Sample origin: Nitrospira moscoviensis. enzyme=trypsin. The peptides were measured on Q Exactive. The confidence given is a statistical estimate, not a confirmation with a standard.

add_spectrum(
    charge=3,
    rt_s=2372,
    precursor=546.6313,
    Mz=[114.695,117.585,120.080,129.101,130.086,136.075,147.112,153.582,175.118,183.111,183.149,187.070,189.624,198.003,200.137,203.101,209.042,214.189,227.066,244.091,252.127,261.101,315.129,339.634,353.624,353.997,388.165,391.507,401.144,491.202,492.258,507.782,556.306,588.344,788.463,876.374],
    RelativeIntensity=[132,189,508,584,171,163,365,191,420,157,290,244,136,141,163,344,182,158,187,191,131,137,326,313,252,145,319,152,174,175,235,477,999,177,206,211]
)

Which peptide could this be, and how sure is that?
ADQVLPPETVVADRK
Confidence in the match: 99%

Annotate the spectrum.
  129.101 y1-H2O
  130.086 y1-NH3
  147.112 y1
  187.070 b2
  315.129 b3
  507.782 y9++
  556.306 y10++
  588.344 y5
  788.463 y7

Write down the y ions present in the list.
y1, y5, y7, y9 and y10.

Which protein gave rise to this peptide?
Putative cation-transporting ATPase F (ctpF, A0A0K2GH60), residues 176 to 190.